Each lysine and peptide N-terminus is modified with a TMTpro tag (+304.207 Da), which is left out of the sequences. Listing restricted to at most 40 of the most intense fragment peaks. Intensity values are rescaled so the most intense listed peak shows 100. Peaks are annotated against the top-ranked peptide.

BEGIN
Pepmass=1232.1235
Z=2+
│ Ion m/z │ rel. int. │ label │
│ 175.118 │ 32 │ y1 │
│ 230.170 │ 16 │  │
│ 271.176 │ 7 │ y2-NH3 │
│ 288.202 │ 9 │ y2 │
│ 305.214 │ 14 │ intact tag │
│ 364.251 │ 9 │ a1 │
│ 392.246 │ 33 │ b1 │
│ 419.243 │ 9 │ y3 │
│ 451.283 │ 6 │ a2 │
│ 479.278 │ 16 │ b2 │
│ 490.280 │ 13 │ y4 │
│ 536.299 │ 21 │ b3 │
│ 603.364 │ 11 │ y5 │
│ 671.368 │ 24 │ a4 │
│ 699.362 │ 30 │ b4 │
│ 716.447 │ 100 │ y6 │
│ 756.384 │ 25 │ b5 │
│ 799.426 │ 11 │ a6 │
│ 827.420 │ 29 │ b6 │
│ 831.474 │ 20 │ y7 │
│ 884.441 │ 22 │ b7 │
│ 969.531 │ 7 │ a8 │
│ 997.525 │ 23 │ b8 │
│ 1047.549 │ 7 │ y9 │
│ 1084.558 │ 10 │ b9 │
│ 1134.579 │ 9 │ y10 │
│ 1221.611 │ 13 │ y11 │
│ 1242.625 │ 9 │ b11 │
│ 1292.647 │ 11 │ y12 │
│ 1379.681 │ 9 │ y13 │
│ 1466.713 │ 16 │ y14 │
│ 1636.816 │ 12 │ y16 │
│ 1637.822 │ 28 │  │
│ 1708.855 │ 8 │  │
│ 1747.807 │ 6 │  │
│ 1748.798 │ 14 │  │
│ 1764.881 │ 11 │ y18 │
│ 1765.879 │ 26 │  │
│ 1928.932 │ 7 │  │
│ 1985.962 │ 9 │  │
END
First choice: SSGYGAGLSSASSSEDILAMLR
P(correct): 0.99
Modifications: only the fixed ones
Calculated mass: 2462.2284 Da
Error: +1.7 ppm
Intensity explained: 84%
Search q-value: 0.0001
Source protein: Collagen alpha-1(XVII) chain (Col17a1, Q07563)
Observed mass: 2462.232 Da

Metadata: Sample source (organism): Mus musculus. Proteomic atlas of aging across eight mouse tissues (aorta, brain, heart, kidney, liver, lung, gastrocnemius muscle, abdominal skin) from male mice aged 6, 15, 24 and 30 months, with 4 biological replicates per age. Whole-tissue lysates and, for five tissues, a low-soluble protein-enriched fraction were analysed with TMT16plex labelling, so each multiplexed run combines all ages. Sample details: strain: C57BL/6J; genotype: wild type; mixed in run: ages 6, 15, 24 and 30 months. Peptides were produced with trypsin as the protease. Recorded on Orbitrap Fusion Lumos.